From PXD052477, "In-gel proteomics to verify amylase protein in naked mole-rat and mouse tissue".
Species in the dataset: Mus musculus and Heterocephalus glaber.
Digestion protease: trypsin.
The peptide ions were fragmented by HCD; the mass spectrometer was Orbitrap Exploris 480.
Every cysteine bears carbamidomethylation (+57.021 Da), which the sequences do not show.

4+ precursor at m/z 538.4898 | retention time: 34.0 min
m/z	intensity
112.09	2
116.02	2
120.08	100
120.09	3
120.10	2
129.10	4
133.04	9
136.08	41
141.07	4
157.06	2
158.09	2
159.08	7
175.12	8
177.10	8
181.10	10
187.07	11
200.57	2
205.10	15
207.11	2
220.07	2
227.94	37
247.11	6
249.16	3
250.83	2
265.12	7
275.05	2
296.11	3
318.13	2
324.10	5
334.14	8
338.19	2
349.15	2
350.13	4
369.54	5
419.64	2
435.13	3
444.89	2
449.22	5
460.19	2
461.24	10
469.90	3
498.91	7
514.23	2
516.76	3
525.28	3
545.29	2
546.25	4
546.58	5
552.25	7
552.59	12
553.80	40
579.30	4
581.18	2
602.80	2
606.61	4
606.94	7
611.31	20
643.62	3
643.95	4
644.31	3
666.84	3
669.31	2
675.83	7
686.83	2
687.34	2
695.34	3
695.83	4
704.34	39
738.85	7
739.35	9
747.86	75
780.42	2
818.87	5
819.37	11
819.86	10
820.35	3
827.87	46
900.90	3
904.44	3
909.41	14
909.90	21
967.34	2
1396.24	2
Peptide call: FGEYCSGEDGKGREWFAR (prob. 99%)
PTMs: only the fixed ones | Calculated monoisotopic mass: 2149.9276 Da | Error: +1.2 ppm | Explained intensity: 76% | Bond coverage: 11 of 17 | Precursor neutral mass: 2149.930 Da | Stretches of unproven order: F1-G2, G10-K11, G12-E14, W15-A17
Matched peaks:
120.08 → immonium F
747.86 → y(13)^2
827.87 → y(14)^2
136.08 → immonium Y
553.80 → y(9)^2
704.34 → y(12)^2
909.90 → y(15)^2 isotope
611.31 → y(10)^2
205.10 → b(2)
909.41 → y(15)^2
552.59 → y(14)^3 isotope
187.07 → internal-GE
461.24 → y(7)^2
739.35 → y(13)-NH3^2
133.04 → immonium C(cam)
334.14 → b(3)
175.12 → y(1)
177.10 → a(2)
159.08 → internal-GE-CO
498.91 → y(13)^3
606.94 → y(15)^3 isotope
675.83 → y(11)^2
738.85 → y(13)-H2O^2
552.25 → y(14)^3
324.10 → internal-YC
369.54 → y(9)^3
818.87 → y(14)-H2O^2
579.30 → y(4)
695.83 → y(12)-NH3^2
606.61 → y(15)^3
904.44 → y(7)-NH3
469.90 → y(12)^3
900.90 → y(15)-NH3^2
695.34 → y(12)-H2O^2
296.11 → internal-YC-CO
602.80 → y(10)-NH3^2
545.29 → y(9)-NH3^2
158.09 → y(1)-NH3
112.09 → immonium R-NH3